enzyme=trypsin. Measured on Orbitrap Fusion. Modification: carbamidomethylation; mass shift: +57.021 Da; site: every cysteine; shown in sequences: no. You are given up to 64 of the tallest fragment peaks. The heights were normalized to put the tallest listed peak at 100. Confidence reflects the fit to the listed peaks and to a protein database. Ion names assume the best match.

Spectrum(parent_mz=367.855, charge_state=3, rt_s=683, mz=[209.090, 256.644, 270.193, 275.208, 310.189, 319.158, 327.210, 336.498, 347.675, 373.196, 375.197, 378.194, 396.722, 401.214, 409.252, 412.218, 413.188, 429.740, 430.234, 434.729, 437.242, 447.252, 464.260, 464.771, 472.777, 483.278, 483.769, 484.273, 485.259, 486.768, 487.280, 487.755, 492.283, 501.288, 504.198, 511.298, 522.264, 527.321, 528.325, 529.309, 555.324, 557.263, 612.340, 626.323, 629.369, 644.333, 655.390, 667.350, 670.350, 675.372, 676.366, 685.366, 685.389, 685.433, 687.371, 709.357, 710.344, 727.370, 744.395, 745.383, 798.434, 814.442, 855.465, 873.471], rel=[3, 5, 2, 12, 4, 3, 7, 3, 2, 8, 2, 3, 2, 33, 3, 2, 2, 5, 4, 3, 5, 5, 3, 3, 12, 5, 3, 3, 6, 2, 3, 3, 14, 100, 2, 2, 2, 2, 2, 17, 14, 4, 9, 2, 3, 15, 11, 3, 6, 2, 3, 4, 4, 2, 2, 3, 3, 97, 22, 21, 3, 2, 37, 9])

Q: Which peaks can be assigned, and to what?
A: y4-NH3++ = 256.64 | y6++ = 373.20 | y3 = 401.21 | y7++ = 429.74 | y4-H2O = 511.30 | y4 = 529.31 | y5-H2O = 626.32 | y5 = 644.33 | y6-H2O = 727.37 | y6 = 745.38

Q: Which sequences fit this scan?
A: DQLTDKPER (0.99)

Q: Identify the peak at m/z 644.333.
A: Peak m/z 644.333 -> y5: the last 5 residues (DKPER), charge 1+.